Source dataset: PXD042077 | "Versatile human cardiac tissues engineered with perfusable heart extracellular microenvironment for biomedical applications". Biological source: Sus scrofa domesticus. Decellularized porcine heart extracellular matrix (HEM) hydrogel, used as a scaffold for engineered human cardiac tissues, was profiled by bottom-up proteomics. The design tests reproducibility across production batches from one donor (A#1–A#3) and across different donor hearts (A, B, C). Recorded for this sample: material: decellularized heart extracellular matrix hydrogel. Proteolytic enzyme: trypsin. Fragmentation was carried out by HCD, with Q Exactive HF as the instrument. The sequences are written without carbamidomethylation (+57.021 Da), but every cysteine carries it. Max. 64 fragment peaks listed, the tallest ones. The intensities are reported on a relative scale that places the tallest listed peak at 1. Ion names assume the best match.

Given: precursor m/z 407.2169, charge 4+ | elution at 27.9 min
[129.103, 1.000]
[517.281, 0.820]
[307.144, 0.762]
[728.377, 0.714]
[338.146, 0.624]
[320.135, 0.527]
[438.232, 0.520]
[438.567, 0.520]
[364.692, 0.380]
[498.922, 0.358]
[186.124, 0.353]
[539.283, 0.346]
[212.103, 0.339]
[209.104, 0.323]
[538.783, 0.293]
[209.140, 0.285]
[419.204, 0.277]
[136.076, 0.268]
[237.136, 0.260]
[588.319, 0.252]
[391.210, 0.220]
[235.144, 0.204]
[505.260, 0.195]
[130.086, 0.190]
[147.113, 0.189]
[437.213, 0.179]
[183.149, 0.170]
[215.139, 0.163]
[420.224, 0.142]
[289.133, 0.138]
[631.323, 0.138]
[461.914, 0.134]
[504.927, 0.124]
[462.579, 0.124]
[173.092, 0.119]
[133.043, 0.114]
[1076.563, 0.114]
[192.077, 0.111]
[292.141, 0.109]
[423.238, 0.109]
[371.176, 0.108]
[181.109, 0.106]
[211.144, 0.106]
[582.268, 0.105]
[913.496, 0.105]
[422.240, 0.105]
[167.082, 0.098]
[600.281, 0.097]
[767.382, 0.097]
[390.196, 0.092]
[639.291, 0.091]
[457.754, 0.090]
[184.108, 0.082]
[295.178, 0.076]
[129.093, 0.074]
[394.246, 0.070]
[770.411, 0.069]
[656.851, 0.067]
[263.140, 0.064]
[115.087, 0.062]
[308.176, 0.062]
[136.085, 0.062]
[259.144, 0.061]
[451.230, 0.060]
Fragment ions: [(129.10, "y1-H2O"), (130.09, "y1-NH3"), (133.04, "Imm-C(cam)"), (136.08, "Imm-Y"), (147.11, "y1"), (215.14, "a2"), (259.14, "y4²⁺"), (289.13, "y2-H2O"), (307.14, "y2"), (320.14, "int(EAH-H2O)"), (338.15, "int(EAH)"), (364.69, "y6²⁺"), (371.18, "int(PIC)"), (420.22, "y3"), (422.24, "int(PNPI)"), (423.24, "a4"), (437.21, "int(EAHV)"), (438.23, "y11³⁺"), (438.57, "y11³⁺ 13C"), (451.23, "b4"), (461.91, "y12³⁺"), (504.93, "y13³⁺"), (505.26, "y13³⁺ 13C"), (517.28, "y4"), (538.78, "y9²⁺"), (539.28, "y9²⁺ 13C"), (582.27, "int(PNPIC)"), (588.32, "y10²⁺"), (631.32, "y5"), (656.85, "y11²⁺"), (728.38, "y6"), (913.50, "y8"), (1076.56, "y9")]
Call: IEAHVYGKPNPICK
Match confidence: 99%
Next best: none
PTMs: only the fixed ones
Precursor mass error: -0.6 ppm
Explained intensity: 67%
Bond coverage: 12 of 13